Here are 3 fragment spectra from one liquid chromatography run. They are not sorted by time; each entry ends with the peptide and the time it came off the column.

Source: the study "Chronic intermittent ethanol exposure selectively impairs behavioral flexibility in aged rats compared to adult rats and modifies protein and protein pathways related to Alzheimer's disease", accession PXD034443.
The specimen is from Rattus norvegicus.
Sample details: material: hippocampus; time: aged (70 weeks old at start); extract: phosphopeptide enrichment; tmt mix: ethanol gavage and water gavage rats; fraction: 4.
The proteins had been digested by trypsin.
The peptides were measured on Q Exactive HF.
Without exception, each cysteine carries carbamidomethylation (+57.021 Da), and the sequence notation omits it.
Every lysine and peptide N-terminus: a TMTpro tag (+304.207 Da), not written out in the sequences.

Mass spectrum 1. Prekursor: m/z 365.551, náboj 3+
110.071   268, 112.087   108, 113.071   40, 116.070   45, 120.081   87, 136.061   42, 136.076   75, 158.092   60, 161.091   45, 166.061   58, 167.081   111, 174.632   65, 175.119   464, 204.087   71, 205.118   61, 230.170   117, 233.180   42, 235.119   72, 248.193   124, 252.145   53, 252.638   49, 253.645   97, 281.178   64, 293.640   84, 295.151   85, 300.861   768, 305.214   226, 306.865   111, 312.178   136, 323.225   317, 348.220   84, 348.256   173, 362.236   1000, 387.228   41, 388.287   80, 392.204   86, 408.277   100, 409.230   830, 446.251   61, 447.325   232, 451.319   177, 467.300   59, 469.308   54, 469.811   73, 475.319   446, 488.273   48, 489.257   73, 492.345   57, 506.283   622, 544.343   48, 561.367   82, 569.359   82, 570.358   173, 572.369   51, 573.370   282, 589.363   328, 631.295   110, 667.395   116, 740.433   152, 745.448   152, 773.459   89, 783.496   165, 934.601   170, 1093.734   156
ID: GLNPPHR 0.99
Ion assignments: 362.236 b1; 409.230 y3; 506.283 y4; 175.119 y1; 475.319 b2; 589.363 b3; 110.071 imm(H); 447.325 a2; 305.214 cleaved tag; 312.178 y2; 112.087 imm(R-NH3); 253.645 y4 2+; 392.204 y3-NH3; 295.151 y2-NH3; 561.367 a3; 489.257 y4-NH3; 235.119 int PH; 205.118 y3 2+; 158.092 y1-NH3; 488.273 y4-H2O
Eluted at 30.7 min

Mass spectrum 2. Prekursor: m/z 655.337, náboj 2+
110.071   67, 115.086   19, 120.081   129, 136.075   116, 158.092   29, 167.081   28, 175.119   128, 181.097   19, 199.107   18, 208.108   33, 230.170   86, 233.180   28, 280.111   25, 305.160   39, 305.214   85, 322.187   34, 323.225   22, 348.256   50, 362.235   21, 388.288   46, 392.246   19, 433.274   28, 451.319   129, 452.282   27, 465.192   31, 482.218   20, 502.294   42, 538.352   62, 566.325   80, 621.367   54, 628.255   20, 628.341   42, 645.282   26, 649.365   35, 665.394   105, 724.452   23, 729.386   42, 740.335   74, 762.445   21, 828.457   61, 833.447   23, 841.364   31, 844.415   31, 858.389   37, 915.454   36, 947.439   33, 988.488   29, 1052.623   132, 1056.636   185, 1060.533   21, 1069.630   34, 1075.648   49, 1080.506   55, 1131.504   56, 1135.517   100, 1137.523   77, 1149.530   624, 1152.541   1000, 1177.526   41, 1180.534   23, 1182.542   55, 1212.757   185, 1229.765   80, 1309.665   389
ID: FNVYCFR 0.99
Ion assignments: 1309.665 precursor; 120.081 imm(F); 175.119 y1; 136.075 imm(Y); 665.394 b3; 305.214 cleaved tag; 566.325 b2; 828.457 b4; 305.160 y2-NH3; 858.389 y6; 322.187 y2; 465.192 y3-NH3; 841.364 y6-NH3; 988.488 b5; 158.092 y1-NH3; 452.282 b1; 645.282 y4; 482.218 y3; 628.255 y4-NH3
Eluted at 87.1 min

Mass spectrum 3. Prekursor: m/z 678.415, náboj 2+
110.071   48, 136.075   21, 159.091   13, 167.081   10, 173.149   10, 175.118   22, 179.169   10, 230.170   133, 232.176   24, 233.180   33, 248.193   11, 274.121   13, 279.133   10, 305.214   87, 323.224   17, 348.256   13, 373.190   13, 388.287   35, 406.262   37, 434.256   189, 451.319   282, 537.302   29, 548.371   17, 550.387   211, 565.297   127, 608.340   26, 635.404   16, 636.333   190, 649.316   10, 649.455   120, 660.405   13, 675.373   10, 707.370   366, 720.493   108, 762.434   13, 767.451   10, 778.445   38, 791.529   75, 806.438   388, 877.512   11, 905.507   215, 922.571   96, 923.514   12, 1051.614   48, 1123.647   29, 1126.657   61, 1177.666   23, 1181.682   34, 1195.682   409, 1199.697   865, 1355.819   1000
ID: EMAAVVK 0.99
Ion assignments: 1355.819 precursor; 806.438 b5; 707.370 b4; 451.319 y1; 905.507 b6; 550.387 y2; 636.333 b3; 434.256 b1; 565.297 b2; 649.455 y3; 720.493 y4; 922.571 y6; 305.214 cleaved tag; 791.529 y5; 778.445 a5; 406.262 a1; 537.302 a2; 608.340 a3; 373.190 int MAAV; 274.121 int MAA; 877.512 a6
Eluted at 68.2 min